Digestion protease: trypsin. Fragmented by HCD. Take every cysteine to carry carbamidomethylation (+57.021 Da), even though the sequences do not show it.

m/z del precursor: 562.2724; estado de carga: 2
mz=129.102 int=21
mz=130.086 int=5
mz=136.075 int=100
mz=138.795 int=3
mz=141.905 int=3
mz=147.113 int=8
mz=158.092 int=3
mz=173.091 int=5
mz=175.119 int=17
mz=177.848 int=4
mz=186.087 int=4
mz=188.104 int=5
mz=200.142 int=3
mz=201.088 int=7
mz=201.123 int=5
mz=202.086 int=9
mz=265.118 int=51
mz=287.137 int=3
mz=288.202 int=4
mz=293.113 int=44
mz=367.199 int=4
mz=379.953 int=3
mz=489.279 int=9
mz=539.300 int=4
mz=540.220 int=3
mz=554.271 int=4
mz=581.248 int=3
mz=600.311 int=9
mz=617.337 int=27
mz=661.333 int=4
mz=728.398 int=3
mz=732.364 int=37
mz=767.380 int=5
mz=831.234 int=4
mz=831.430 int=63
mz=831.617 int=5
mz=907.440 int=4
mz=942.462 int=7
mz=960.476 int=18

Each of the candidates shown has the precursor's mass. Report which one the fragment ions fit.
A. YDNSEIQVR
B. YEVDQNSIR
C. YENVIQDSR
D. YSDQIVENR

B, which is YEVDQNSIR. b and y ion matches: 2 for A, 8 for B, 4 for C and 2 for D.

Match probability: 99%
Peak identities:
- y(1), 175.119
- y(2), 288.202
- y(4), 489.279
- y(5), 617.337
- y(6), 732.364
- y(7), 831.430
- y(8), 960.476
- b(2), 293.113
- y(1)-NH3, 158.092
- y(5)-NH3, 600.311
- y(8)-H2O, 942.462
- a(2), 265.118
- internal-SI, 201.123
- imm Y, 136.075